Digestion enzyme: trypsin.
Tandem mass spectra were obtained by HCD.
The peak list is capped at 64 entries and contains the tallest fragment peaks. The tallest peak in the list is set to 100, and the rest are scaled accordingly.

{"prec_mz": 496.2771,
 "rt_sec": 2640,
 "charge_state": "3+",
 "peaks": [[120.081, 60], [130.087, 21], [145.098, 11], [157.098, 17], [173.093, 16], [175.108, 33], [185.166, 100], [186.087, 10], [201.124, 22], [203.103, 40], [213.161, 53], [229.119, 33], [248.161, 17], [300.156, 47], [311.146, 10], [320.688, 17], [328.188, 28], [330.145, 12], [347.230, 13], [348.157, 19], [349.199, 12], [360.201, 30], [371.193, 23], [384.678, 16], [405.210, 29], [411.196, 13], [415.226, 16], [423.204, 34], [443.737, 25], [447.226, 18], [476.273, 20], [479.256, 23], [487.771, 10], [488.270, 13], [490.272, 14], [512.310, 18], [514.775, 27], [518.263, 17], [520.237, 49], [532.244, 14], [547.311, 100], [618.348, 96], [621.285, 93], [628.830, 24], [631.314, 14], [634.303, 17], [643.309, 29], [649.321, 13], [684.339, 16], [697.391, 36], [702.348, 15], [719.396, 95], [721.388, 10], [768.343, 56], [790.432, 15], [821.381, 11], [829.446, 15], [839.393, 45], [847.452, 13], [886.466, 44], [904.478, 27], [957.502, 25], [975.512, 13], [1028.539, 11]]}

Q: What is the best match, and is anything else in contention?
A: {"LVDLAAGGATAAEVTK": "very strong, 99%"}

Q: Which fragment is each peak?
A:
- y1-NH3, 130.087
- int(AT-CO), 145.098
- int(AT), 173.093
- a2, 185.166
- int(AGG), 186.087
- int(VT), 201.124
- b2, 213.161
- int(DL), 229.119
- y2, 248.161
- int(DLA), 300.156
- b3, 328.188
- y3, 347.230
- y7++, 360.201
- int(DLAA), 371.193
- y9-H2O++, 415.226
- y10-H2O++, 443.737
- y4, 476.273
- y11-H2O++, 479.256
- p-H2O+++, 490.272
- b5, 512.310
- y12-H2O++, 514.775
- y5, 547.311
- y6, 618.348
- y14-H2O++, 628.830
- b8, 697.391
- y7, 719.396
- y8, 790.432
- y9-H2O, 829.446
- y9, 847.452
- y10-H2O, 886.466
- y10, 904.478
- y11-H2O, 957.502
- y11, 975.512
- y12-H2O, 1028.539

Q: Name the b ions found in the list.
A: b2, b3, b5 and b8.